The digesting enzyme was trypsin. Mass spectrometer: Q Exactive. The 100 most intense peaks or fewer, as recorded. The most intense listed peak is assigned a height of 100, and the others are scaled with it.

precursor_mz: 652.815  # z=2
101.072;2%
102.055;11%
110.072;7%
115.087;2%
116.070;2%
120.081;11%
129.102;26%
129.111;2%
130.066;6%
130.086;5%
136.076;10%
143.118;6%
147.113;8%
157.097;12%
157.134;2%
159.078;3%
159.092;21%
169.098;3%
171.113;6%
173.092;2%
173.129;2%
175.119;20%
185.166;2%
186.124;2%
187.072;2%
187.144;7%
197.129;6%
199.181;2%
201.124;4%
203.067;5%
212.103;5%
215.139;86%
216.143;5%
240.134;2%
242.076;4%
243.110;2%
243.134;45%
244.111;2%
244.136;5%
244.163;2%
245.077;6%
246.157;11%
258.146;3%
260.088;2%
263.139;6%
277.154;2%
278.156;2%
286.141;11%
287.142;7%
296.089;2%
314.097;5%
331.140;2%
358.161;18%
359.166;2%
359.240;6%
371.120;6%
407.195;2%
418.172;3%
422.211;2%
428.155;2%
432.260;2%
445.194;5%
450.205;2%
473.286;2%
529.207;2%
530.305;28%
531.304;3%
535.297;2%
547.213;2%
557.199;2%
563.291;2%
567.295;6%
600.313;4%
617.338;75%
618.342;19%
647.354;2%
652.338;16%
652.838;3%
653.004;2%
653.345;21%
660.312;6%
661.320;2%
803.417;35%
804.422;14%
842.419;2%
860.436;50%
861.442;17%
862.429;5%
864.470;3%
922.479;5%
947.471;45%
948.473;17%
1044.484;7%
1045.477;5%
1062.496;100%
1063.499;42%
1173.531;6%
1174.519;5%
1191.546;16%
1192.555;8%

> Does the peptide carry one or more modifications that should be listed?
No, none.

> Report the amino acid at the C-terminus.
It is arginine (R).

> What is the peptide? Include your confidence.
LEDSGWSGNLAR
Chance of being right: 99%
Not ruled out: -

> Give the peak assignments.
102.055  imm(E)
159.092  imm(W)
175.119  y_1
203.067  int DS
215.139  a_2
216.143  a_2 isotope
242.076  int DSG-H2O
243.134  b_2
244.136  b_2 isotope
245.077  int ED
246.157  y_2
260.088  int DSG
331.140  int SGW
358.161  b_3
359.166  b_3 isotope
359.240  y_3
418.172  int SGWS
422.211  y_8-NH3 2+
445.194  b_4
473.286  y_4
530.305  y_5
531.304  y_5 isotope
600.313  y_6-NH3
617.338  y_6
618.342  y_6 isotope
803.417  y_7
804.422  y_7 isotope
860.436  y_8
861.442  y_8 isotope
947.471  y_9
948.473  y_9 isotope
1044.484  y_10-H2O
1062.496  y_10
1063.499  y_10 isotope
1173.531  y_11-H2O
1174.519  y_11-NH3
1191.546  y_11
1192.555  y_11 isotope

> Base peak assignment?
The annotation at m/z 1062.496 is y_10, which stands for the last 10 residues (DSGWSGNLAR), charge 1+.

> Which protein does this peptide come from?
Double-GTPase 2 domain-containing protein (F7D13_06230, A0ABX6EFU6, Methylocystis rosea), residues 162 to 173 (shared; other genes: 1).